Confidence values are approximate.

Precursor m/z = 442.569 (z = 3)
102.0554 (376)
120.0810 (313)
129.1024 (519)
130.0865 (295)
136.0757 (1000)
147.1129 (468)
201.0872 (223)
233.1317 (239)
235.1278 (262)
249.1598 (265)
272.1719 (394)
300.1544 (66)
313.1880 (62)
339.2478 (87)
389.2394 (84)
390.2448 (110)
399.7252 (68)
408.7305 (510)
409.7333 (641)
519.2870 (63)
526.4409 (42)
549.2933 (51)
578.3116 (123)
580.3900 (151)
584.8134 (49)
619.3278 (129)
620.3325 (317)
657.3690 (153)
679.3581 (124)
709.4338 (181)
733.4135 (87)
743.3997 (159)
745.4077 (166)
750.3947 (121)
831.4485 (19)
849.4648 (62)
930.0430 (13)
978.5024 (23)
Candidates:
1. YLAEVATGDDK[Label:13C(6)15N(2)]K[Label:13C(6)15N(2)], probability 0.80
2. something unlisted, probability 0.20
Neutral mass: 1324.685 Da
Labelled peaks: {"y5": 578.31, "y6": 679.36, "y7": 750.39, "y8": 849.46, "y9": 978.50, "y3-17": 389.24, "y8-18": 831.45, "a2": 249.16, "internal AEV": 300.15, "Imm-E": 102.06, "Imm-Y": 136.08}

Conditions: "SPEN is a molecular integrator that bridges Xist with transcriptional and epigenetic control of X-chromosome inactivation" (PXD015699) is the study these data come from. Source species: Mus musculus. The digest was prepared with trypsin. Instrument = Q Exactive HF-X; fragmentation = HCD.